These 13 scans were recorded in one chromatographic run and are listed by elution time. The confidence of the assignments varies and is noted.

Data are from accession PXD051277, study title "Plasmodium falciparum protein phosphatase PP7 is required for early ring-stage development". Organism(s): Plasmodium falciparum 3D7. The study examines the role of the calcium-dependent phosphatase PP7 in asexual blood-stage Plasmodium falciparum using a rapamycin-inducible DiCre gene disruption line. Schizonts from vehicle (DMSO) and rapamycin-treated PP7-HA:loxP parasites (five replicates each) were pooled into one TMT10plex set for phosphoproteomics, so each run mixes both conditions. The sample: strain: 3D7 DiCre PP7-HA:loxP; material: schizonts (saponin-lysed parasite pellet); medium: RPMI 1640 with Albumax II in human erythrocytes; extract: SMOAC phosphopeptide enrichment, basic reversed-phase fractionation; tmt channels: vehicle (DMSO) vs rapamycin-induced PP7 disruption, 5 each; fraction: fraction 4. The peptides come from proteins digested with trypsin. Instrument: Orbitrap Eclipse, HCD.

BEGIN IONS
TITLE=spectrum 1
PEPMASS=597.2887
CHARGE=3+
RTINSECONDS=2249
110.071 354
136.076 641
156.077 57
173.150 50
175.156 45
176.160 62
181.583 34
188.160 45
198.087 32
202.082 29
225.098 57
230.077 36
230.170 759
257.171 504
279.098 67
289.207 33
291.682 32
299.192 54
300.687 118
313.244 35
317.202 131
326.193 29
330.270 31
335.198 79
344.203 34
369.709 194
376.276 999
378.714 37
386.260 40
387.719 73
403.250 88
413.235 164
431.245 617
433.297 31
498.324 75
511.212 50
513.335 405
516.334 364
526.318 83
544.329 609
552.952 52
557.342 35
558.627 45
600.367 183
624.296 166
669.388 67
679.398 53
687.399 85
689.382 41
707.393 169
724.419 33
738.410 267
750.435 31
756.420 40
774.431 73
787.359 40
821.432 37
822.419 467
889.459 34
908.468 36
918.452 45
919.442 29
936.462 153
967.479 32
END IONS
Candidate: [+229.1629]-SNIY[+79.9663]NN[+0.9840]SSSHK[+229.1629]
Certainty: 85%
Chemical formula: C67[13C]8H119N18[15N]2O28P; Precursor error: -0.4 ppm; Explained intensity: 72%; Organism: Plasmodium falciparum; Residues the ladder does not order: none
Peak identities: 110.071 -> Imm-H, 136.076 -> Imm-Y, 202.082 -> int(NN[+0.9840]-CO), 225.098 -> int(SH), 230.077 -> int(NN[+0.9840]), 230.170 -> cleaved tag, 257.171 -> y_2^2+, 289.207 -> a_1, 291.682 -> y_3-H2O^2+, 300.687 -> y_3^2+, 317.202 -> b_1, 335.198 -> y_4-H2O^2+, 344.203 -> y_4^2+, 376.276 -> y_1, 378.714 -> y_5-H2O^2+, 387.719 -> y_5^2+, 403.250 -> a_2, 413.235 -> b_2-H2O, 431.245 -> b_2, 513.335 -> y_2, 516.334 -> a_3, 526.318 -> b_3-H2O, 544.329 -> b_3, 600.367 -> y_3, 669.388 -> y_4-H2O, 687.399 -> y_4, 756.420 -> y_5-H2O, 774.431 -> y_5, 787.359 -> b_4, 889.459 -> y_6

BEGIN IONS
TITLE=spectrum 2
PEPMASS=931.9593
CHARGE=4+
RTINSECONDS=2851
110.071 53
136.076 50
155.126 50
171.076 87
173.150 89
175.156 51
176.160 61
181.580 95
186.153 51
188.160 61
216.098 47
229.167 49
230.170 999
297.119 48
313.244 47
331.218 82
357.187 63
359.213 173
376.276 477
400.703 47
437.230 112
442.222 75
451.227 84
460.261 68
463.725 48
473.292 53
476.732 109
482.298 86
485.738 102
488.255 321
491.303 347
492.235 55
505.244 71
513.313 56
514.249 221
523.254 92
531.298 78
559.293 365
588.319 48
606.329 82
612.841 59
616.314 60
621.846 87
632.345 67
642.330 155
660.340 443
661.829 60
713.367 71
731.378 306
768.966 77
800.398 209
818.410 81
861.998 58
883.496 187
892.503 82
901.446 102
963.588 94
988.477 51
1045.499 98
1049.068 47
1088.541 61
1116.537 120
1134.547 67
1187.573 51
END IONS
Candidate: [+229.1629]-EEATASTSGAANQTT[+79.9663]GTDADK[+229.1629]TDK[+229.1629]N[+0.9840]DK[+229.1629]
Certainty: 90%
Chemical formula: C138[13C]16H255N36[15N]4O63P; Precursor error: -1.5 ppm; Explained intensity: 67%; Organism: Plasmodium falciparum; Residues the ladder does not order: T7-A10, A11-D18, A19-D20, K21-D23
Peak identities: 216.098 -> int(SGA), 230.170 -> cleaved tag, 331.218 -> a_1, 359.213 -> b_1, 376.276 -> y_1, 460.261 -> a_2, 473.292 -> y_2-H2O, 482.298 -> y_4^2+, 488.255 -> b_2, 491.303 -> y_2, 531.298 -> a_3, 559.293 -> b_3, 588.319 -> y_3-H2O, 606.329 -> y_3, 632.345 -> a_4, 642.330 -> b_4-H2O, 660.340 -> b_4, 713.367 -> b_5-H2O, 731.378 -> b_5, 768.966 -> y_7^2+, 800.398 -> b_6-H2O, 818.410 -> b_6, 861.998 -> y_9^2+, 901.446 -> b_7-H2O, 963.588 -> y_4, 988.477 -> b_8-H2O, 1045.499 -> b_9-H2O, 1116.537 -> b_10-H2O, 1134.547 -> b_10, 1187.573 -> b_11-H2O

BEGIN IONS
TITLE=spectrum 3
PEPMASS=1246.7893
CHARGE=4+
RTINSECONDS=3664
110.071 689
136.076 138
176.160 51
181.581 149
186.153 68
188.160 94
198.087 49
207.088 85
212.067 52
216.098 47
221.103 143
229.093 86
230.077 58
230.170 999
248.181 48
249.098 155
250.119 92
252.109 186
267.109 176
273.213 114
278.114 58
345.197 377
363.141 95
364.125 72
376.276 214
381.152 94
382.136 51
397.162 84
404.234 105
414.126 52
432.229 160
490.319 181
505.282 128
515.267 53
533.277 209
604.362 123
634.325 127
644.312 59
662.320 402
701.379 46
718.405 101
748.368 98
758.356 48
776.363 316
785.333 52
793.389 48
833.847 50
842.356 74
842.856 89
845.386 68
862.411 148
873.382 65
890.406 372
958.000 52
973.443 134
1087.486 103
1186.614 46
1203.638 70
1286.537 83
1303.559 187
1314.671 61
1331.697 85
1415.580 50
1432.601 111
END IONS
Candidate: [+229.1629]-DSTENNM[+15.9949]NTDEHNY[+79.9663]YNN[+0.9840]GNISSNDLENNIQTNNRNNNK[+229.1629]
Certainty: 25%
Close rivals: [+229.1629]-DSTENNM[+15.9949]NTDEHNYYNNGNIS[+79.9663]SNDLENNIQTNNRNNNK[+229.1629] isolated at M+1, 15%; [+229.1629]-DSTENNM[+15.9949]NTDEHNYYNNGNISS[+79.9663]NDLENNIQTNNRNNNK[+229.1629] isolated at M+1, 10%; [+229.1629]-DSTENNM[+15.9949]NT[+79.9663]DEHNYYNNGNISSNDLENNIQTNNRNNNK[+229.1629] isolated at M+1, 10%
Peak identities (top candidate): 110.071 -> Imm-H, 136.076 -> Imm-Y, 198.087 -> int(NT-H2O), 216.098 -> int(NT), 229.093 -> int(NN), 230.077 -> int(NN[+0.9840]), 230.170 -> cleaved tag, 249.098 -> int(EH-H2O), 250.119 -> int(YN-CO), 252.109 -> int(HN), 267.109 -> int(EH), 278.114 -> int(YN), 345.197 -> b_1, 363.141 -> int(EHN-H2O), 364.125 -> int(DEH-H2O), 376.276 -> y_1, 381.152 -> int(EHN), 382.136 -> int(DEH), 404.234 -> a_2, 432.229 -> b_2, 490.319 -> y_2, 505.282 -> a_3, 515.267 -> b_3-H2O, 533.277 -> b_3, 604.362 -> y_3, 634.325 -> a_4, 644.312 -> b_4-H2O, 662.320 -> b_4, 701.379 -> y_4-NH3, 718.405 -> y_4, 748.368 -> a_5, 758.356 -> b_5-H2O, 776.363 -> b_5, 862.411 -> a_6, 873.382 -> b_6-NH3, 890.406 -> b_6, 958.000 -> y_14^2+, 973.443 -> b_7-CH4SO, 1087.486 -> b_8-CH4SO, 1186.614 -> y_8-NH3, 1203.638 -> y_8, 1303.559 -> b_10-CH4SO, 1314.671 -> y_9-NH3, 1331.697 -> y_9, 1432.601 -> b_11-CH4SO

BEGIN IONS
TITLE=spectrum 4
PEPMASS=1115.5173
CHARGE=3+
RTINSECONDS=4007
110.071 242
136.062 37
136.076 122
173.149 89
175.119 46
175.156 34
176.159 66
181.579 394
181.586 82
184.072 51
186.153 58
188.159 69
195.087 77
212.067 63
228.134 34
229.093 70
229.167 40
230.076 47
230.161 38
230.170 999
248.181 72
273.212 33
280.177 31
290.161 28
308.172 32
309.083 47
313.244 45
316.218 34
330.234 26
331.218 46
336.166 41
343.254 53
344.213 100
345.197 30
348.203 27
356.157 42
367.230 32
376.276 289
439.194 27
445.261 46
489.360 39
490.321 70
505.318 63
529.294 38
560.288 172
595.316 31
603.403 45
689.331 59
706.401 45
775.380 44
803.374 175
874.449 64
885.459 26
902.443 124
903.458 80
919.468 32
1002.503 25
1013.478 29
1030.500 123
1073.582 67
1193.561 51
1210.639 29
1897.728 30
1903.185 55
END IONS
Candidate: [+229.1629]-TNDENVQYPS[+79.9663]GNTEPIHGIM[+15.9949]NSNEK[+229.1629] isolated at M+2
Certainty: 40%
Close rivals: [+229.1629]-TNDENVQYPSGNT[+79.9663]EPIHGIM[+15.9949]NSNEK[+229.1629] isolated at M+2, 35%; [+229.1629]-TNDENVQYPSGNTEPIHGIM[+15.9949]NS[+79.9663]NEK[+229.1629] isolated at M+2, 10%
The site of the modification is ambiguous.
Organism: Plasmodium falciparum
Peak identities (top candidate): 110.071 -> Imm-H, 136.076 -> Imm-Y, 230.170 -> cleaved tag, 308.172 -> int(IHG), 331.218 -> b_1, 348.203 -> int(PIH), 376.276 -> y_1, 445.261 -> b_2, 505.318 -> y_2, 560.288 -> b_3, 689.331 -> b_4, 706.401 -> y_4, 775.380 -> a_5, 803.374 -> b_5, 874.449 -> a_6, 902.443 -> b_6, 1002.503 -> a_7, 1013.478 -> b_7-NH3, 1030.500 -> b_7, 1073.582 -> y_8-CH4SO, 1193.561 -> b_8, 1210.639 -> y_9-CH4SO

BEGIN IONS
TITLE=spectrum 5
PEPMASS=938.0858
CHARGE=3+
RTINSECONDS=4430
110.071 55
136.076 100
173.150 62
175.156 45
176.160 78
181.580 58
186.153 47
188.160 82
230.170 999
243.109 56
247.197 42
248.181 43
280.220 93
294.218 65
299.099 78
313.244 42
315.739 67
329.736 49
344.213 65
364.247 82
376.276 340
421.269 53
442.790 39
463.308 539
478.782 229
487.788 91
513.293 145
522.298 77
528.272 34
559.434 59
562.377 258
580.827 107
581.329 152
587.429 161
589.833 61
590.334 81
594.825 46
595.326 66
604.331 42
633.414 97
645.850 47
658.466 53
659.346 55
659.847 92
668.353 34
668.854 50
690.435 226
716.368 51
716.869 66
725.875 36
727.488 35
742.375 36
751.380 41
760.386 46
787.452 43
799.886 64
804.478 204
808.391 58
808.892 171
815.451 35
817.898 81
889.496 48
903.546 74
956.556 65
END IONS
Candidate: [+229.1629]-K[+229.1629]AS[+79.9663]NDSY[+79.9663]ENS[+79.9663]DVNGAVSK[+229.1629]
Certainty: 85%
Close rivals: [+229.1629]-K[+229.1629]AS[+79.9663]NDS[+79.9663]YENS[+79.9663]DVNGAVSK[+229.1629], 5%; [+229.1629]-K[+229.1629]AS[+79.9663]NDS[+79.9663]Y[+79.9663]ENSDVNGAVSK[+229.1629], 5%
The site of the modification is ambiguous.
Chemical formula: C100[13C]12H184N26[15N]3O48P3; Precursor error: -0.7 ppm; Explained intensity: 59%; Organism: Plasmodium falciparum; Residues the ladder does not order: S3-D11
Peak identities (top candidate): 136.076 -> Imm-Y, 230.170 -> cleaved tag, 243.109 -> int(NGA), 294.218 -> b_1^2+, 329.736 -> b_2^2+, 364.247 -> b_3-H3PO4^2+, 376.276 -> y_1, 421.269 -> b_4-H3PO4^2+, 463.308 -> y_2, 478.782 -> b_5-H3PO4^2+, 522.298 -> b_6-H3PO4^2+, 559.434 -> a_1, 562.377 -> y_3, 587.429 -> b_1, 633.414 -> y_4, 658.466 -> b_2, 690.435 -> y_5, 727.488 -> b_3-H3PO4, 787.452 -> y_6-NH3, 804.478 -> y_6, 903.546 -> y_7, 956.556 -> b_5-H3PO4

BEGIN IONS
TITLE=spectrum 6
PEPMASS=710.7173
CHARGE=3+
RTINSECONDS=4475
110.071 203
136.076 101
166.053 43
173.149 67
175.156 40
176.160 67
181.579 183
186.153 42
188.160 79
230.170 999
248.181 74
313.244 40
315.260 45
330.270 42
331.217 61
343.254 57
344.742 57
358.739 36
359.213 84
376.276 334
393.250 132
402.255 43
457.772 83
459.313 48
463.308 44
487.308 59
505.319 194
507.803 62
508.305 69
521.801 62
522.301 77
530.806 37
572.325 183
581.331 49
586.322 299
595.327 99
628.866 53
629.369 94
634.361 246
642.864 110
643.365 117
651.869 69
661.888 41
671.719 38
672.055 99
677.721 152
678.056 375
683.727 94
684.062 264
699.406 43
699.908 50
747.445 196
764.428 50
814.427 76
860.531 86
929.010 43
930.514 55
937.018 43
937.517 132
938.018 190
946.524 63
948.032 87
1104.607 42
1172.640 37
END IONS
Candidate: [+229.1629]-EK[+229.1629]S[+79.9663]EQELLEEK[+229.1629] isolated at M+1
Certainty: 99%
Chemical formula: C81[13C]12H157N17[15N]3O33P; Explained intensity: 53%; Organism: Plasmodium falciparum; Residues the ladder does not order: S3-E6
Peak identities: 230.170 -> cleaved tag, 331.217 -> a_1, 358.739 -> b_2^2+, 359.213 -> b_1, 376.276 -> y_1, 393.250 -> b_3-H3PO4^2+, 457.772 -> b_4-H3PO4^2+, 487.308 -> y_2-H2O, 505.319 -> y_2, 521.801 -> b_5-H3PO4^2+, 522.301 -> b_5-H3PO4^2+ isotope, 586.322 -> b_6-H3PO4^2+, 634.361 -> y_3, 642.864 -> b_7-H3PO4^2+, 643.365 -> b_7-H3PO4^2+ isotope, 677.721 -> precursor-H3PO4^3+, 678.056 -> precursor-H3PO4^3+ isotope, 699.406 -> b_8-H3PO4^2+, 699.908 -> b_8-H3PO4^2+ isotope, 747.445 -> y_4, 860.531 -> y_5

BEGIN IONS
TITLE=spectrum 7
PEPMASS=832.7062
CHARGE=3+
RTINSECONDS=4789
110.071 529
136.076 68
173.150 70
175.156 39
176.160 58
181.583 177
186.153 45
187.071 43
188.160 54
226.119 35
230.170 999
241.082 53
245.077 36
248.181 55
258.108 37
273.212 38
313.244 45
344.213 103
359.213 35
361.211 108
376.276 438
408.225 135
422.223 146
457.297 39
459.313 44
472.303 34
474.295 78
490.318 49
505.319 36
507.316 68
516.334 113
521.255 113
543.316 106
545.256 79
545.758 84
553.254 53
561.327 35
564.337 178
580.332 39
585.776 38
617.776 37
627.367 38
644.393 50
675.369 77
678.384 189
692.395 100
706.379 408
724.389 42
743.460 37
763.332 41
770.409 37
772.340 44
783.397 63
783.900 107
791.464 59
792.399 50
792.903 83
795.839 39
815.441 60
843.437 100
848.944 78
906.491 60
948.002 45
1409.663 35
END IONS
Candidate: [+229.1629]-MLS[+79.9663]YHM[+15.9949]DEQEDVQGMK[+229.1629] isolated at M+1
Certainty: 98%
Chemical formula: C96[13C]8H166N23[15N]2O37PS3; Explained intensity: 57%; Organism: Plasmodium falciparum; Residues the ladder does not order: S3-E10
Peak identities: 110.071 -> Imm-H, 136.076 -> Imm-Y, 230.170 -> cleaved tag, 245.077 -> int(DE), 258.108 -> int(EQ), 361.211 -> b_1, 376.276 -> y_1, 422.223 -> b_5-H3PO4^2+, 474.295 -> b_2, 507.316 -> y_2, 543.316 -> b_3-H3PO4, 553.254 -> b_7-H3PO4^2+, 564.337 -> y_3, 617.776 -> b_8-H3PO4^2+, 675.369 -> y_4-NH3, 692.395 -> y_4, 706.379 -> b_4-H3PO4, 791.464 -> y_5, 843.437 -> b_5-H3PO4, 906.491 -> y_6

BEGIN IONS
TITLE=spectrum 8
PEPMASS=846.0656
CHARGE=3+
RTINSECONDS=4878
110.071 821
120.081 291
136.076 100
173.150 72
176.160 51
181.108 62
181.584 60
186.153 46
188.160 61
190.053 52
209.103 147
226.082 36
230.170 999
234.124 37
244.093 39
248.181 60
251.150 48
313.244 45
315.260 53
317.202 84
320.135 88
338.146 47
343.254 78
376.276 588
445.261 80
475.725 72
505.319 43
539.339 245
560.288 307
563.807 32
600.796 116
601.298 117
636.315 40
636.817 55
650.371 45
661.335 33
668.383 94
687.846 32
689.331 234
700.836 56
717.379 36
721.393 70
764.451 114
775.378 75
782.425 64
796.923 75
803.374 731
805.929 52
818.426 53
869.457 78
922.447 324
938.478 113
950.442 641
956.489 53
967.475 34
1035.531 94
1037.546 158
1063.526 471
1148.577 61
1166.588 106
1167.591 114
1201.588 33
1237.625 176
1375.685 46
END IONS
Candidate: [+229.1629]-SQDENFLHAEVS[+79.9663]SNEYK[+229.1629] isolated at M+1
Certainty: 95%
Chemical formula: C101[13C]8H166N25[15N]2O40P; Explained intensity: 85%; Organism: Plasmodium falciparum; Residues the ladder does not order: V11-S12
Peak identities: 110.071 -> Imm-H, 120.081 -> Imm-F, 136.076 -> Imm-Y, 181.108 -> int(HA-CO), 209.103 -> int(HA), 230.170 -> cleaved tag, 244.093 -> int(QD), 251.150 -> int(LH), 317.202 -> b_1, 320.135 -> int(HAE-H2O), 338.146 -> int(HAE), 376.276 -> y_1, 445.261 -> b_2, 539.339 -> y_2, 560.288 -> b_3, 600.796 -> b_8^2+, 601.298 -> b_8^2+ isotope, 636.315 -> b_9^2+, 636.817 -> b_9^2+ isotope, 650.371 -> y_3-H2O, 661.335 -> a_4, 668.383 -> y_3, 687.846 -> y_10-H3PO4^2+, 689.331 -> b_4, 700.836 -> b_10^2+, 775.378 -> a_5, 782.425 -> y_4, 803.374 -> b_5, 869.457 -> y_5, 922.447 -> a_6, 938.478 -> y_6-H3PO4, 950.442 -> b_6, 1035.531 -> a_7, 1037.546 -> y_7-H3PO4, 1063.526 -> b_7, 1166.588 -> y_8-H3PO4, 1167.591 -> y_8-H3PO4 isotope, 1237.625 -> y_9-H3PO4

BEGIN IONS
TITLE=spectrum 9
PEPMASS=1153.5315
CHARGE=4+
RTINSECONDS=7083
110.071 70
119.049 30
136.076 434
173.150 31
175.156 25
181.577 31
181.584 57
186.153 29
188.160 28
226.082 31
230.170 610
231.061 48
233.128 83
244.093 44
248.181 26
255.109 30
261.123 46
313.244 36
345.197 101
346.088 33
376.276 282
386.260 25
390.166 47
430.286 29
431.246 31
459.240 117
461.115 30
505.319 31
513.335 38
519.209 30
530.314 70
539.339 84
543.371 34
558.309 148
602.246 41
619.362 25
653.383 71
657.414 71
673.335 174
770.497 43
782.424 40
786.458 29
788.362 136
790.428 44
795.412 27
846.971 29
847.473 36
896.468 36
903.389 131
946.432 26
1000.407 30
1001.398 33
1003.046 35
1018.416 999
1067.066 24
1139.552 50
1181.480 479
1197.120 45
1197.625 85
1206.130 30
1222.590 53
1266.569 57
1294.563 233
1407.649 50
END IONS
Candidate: [+229.1629]-DNVDDDDYLIVNGT[+79.9663]NEPYEETVIK[+229.1629]T[+79.9663]NENENYK[+229.1629] isolated at M+1
Certainty: 70%
Close rivals: [+229.1629]-DNVDDDDYLIVNGTNEPY[+79.9663]EETVIK[+229.1629]T[+79.9663]NENENYK[+229.1629] isolated at M+1, 15%; [+229.1629]-DNVDDDDYLIVNGTNEPYEET[+79.9663]VIK[+229.1629]T[+79.9663]NENENYK[+229.1629] isolated at M+1, 15%
The site of the modification is ambiguous.
Organism: Plasmodium falciparum
Peak identities (top candidate): 136.076 -> Imm-Y, 226.082 -> int(NE-H2O), 230.170 -> cleaved tag, 231.061 -> int(DD), 233.128 -> int(PY-CO), 244.093 -> int(NE), 261.123 -> int(PY), 345.197 -> b_1, 346.088 -> int(DDD), 376.276 -> y_1, 390.166 -> int(EPY), 431.246 -> a_2, 459.240 -> b_2, 461.115 -> int(DDDD), 519.209 -> int(EPYE), 530.314 -> a_3, 539.339 -> y_2, 558.309 -> b_3, 653.383 -> y_3, 673.335 -> b_4, 782.424 -> y_4, 788.362 -> b_5, 790.428 -> y_9-H3PO4^2+, 846.971 -> y_10-H3PO4^2+, 847.473 -> y_10-H3PO4^2+ isotope, 896.468 -> y_5, 903.389 -> b_6, 1000.407 -> b_7-H2O, 1001.398 -> b_7-NH3, 1018.416 -> b_7, 1139.552 -> y_7, 1181.480 -> b_8, 1206.130 -> y_16-H3PO4^2+, 1222.590 -> y_8-H3PO4, 1266.569 -> a_9, 1294.563 -> b_9, 1407.649 -> b_10

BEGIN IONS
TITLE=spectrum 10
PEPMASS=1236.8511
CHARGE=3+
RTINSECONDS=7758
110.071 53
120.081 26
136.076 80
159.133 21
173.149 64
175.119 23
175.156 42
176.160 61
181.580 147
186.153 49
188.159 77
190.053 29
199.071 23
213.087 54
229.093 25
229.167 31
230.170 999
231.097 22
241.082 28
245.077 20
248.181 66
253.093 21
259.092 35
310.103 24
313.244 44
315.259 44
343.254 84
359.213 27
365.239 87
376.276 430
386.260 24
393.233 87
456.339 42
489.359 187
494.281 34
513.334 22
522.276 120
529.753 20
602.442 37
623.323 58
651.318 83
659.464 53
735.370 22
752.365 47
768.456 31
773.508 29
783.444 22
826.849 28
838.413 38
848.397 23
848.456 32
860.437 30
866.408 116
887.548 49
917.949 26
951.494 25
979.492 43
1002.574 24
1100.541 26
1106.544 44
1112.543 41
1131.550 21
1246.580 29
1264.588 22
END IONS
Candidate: [+229.1629]-YEETNIS[+79.9663]T[+79.9663]DK[+229.1629]DDNNS[+79.9663]S[+79.9663]DDNNGIIK[+229.1629]
Certainty: 40%
Peak identities: 136.076 -> Imm-Y, 230.170 -> cleaved tag, 365.239 -> a_1, 376.276 -> y_1, 393.233 -> b_1, 489.359 -> y_2, 494.281 -> a_2, 522.276 -> b_2, 602.442 -> y_3, 623.323 -> a_3, 651.318 -> b_3, 659.464 -> y_4, 752.365 -> b_4, 773.508 -> y_5, 838.413 -> a_5, 848.397 -> b_5-H2O, 866.408 -> b_5, 887.548 -> y_6, 951.494 -> a_6, 979.492 -> b_6, 1002.574 -> y_7

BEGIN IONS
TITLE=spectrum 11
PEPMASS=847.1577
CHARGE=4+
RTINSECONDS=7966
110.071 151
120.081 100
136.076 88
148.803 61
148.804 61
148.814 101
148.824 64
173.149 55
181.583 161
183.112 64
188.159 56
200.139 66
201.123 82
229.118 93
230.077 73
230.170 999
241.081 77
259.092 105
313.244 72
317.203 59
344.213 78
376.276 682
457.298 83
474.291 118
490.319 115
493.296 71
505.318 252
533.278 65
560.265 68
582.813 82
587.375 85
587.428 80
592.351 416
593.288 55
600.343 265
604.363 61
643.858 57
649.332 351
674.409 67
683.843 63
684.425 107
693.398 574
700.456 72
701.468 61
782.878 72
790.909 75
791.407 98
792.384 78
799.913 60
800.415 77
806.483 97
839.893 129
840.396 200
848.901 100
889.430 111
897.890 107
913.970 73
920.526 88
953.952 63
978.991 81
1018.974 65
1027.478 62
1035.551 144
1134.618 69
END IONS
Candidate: [+229.1629]-K[+229.1629]NS[+79.9663]NTVDSS[+79.9663]ENVEEVVDNLTSEK[+229.1629] isolated at M+1
Certainty: 25%
Close rivals: [+229.1629]-K[+229.1629]NS[+79.9663]NTVDS[+79.9663]SENVEEVVDNLTSEK[+229.1629] isolated at M+1, 25%; [+229.1629]-K[+229.1629]NSNT[+79.9663]VDSS[+79.9663]ENVEEVVDNLTSEK[+229.1629] isolated at M+1, 25%; [+229.1629]-K[+229.1629]NSNT[+79.9663]VDS[+79.9663]SENVEEVVDNLTSEK[+229.1629] isolated at M+1, 20%
The site of the modification is ambiguous.
Organism: Plasmodium falciparum
Peak identities (top candidate): 183.112 -> int(TV-H2O), 201.123 -> int(TV), 229.118 -> int(VE), 230.077 -> int(DN), 230.170 -> cleaved tag, 241.081 -> int(EE-H2O), 259.092 -> int(EE), 376.276 -> y_1, 493.296 -> b_5-H3PO4^2+, 505.318 -> y_2, 533.278 -> b_5-H2O^2+, 582.813 -> b_6-H2O^2+, 587.428 -> b_1, 592.351 -> y_3, 600.343 -> b_7-H3PO4^2+, 643.858 -> b_8-H3PO4^2+, 649.332 -> b_7^2+, 683.843 -> b_8-H2O^2+, 693.398 -> y_4, 701.468 -> b_2, 806.483 -> y_5, 848.901 -> b_11-H3PO4^2+, 897.890 -> b_11^2+, 920.526 -> y_6, 1027.478 -> b_14-H3PO4^2+, 1035.551 -> y_7, 1134.618 -> y_8

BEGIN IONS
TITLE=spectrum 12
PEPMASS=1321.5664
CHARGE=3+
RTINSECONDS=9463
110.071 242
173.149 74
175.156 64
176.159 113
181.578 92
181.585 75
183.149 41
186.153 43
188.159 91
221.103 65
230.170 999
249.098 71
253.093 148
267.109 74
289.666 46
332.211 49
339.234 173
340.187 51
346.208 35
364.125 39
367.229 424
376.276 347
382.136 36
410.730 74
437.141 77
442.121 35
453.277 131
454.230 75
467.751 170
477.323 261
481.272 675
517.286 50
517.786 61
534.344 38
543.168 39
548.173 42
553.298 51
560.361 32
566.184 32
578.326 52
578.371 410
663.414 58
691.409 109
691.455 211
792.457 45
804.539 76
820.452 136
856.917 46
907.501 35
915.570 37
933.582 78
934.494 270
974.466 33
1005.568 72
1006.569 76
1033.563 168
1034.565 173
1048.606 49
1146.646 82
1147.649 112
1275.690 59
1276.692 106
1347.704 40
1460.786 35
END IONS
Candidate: [+229.1629]-HNPLENVIEHDS[+79.9663]DS[+79.9663]T[+79.9663]TFLS[+79.9663]NDDEIITTK[+229.1629]
Certainty: 25%
Close rivals: [+229.1629]-HNPLENVIEHDS[+79.9663]DS[+79.9663]TT[+79.9663]FLS[+79.9663]NDDEIITTK[+229.1629], 25%; [+229.1629]-HNPLENVIEHDS[+79.9663]DS[+79.9663]T[+79.9663]T[+79.9663]FLSNDDEIITTK[+229.1629], 15%; [+229.1629]-HNPLENVIEHDS[+79.9663]DST[+79.9663]T[+79.9663]FLS[+79.9663]NDDEIITTK[+229.1629], 15%
The site of the modification is ambiguous.
Organism: Plasmodium falciparum
Peak identities (top candidate): 110.071 -> Imm-H, 230.170 -> cleaved tag, 249.098 -> int(EH-H2O), 253.093 -> int(HD), 267.109 -> int(EH), 289.666 -> b_3^2+, 339.234 -> a_1, 340.187 -> int(PLE), 346.208 -> b_4^2+, 364.125 -> int(EHD-H2O), 367.229 -> b_1, 376.276 -> y_1, 382.136 -> int(EHD), 410.730 -> b_5^2+, 453.277 -> a_2, 454.230 -> int(NPLE), 467.751 -> b_6^2+, 477.323 -> y_2, 481.272 -> b_2, 517.286 -> b_7^2+, 517.786 -> b_7^2+ isotope, 553.298 -> int(PLENV), 560.361 -> y_3-H2O, 578.326 -> b_3, 578.371 -> y_3, 663.414 -> a_4, 691.409 -> b_4, 691.455 -> y_4, 792.457 -> a_5, 804.539 -> y_5, 820.452 -> b_5, 915.570 -> y_6-H2O, 933.582 -> y_6, 934.494 -> b_6, 1005.568 -> a_7, 1006.569 -> a_7 isotope, 1033.563 -> b_7, 1034.565 -> b_7 isotope, 1048.606 -> y_7, 1146.646 -> b_8, 1147.649 -> b_8 isotope, 1275.690 -> b_9

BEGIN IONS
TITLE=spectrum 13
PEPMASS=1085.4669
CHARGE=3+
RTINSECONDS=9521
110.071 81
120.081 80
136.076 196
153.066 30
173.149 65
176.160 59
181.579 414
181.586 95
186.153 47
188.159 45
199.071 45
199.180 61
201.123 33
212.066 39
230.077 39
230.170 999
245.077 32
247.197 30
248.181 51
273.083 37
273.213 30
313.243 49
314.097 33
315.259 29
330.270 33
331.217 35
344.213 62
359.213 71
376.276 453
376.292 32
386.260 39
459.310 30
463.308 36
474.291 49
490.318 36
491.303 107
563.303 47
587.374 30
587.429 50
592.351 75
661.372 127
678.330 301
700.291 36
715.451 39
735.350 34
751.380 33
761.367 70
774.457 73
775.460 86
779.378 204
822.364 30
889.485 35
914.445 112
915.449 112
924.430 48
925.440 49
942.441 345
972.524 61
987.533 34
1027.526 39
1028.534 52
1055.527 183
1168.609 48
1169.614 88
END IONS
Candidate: [+229.1629]-EGFDTYILIDDDNDNDT[+79.9663]DIS[+79.9663]TDK[+229.1629] isolated at M+2
Certainty: 95%
Chemical formula: C126[13C]8H206N28[15N]2O59P2; Explained intensity: 68%; Organism: Plasmodium falciparum; Residues the ladder does not order: G2-F3, I9-S20
Peak identities: 120.081 -> Imm-F, 136.076 -> Imm-Y, 230.077 -> int(DN), 230.170 -> cleaved tag, 331.217 -> a_1, 359.213 -> b_1, 376.276 -> y_1, 491.303 -> y_2, 563.303 -> b_3, 592.351 -> y_3, 661.372 -> y_4-H3PO4, 678.330 -> b_4, 751.380 -> a_5, 761.367 -> b_5-H2O, 774.457 -> y_5-H3PO4, 775.460 -> y_5-H3PO4 isotope, 779.378 -> b_5, 889.485 -> y_6-H3PO4, 914.445 -> a_6, 915.449 -> a_6 isotope, 924.430 -> b_6-H2O, 925.440 -> b_6-H2O isotope, 942.441 -> b_6, 1027.526 -> a_7, 1028.534 -> a_7 isotope, 1055.527 -> b_7, 1168.609 -> b_8, 1169.614 -> b_8 isotope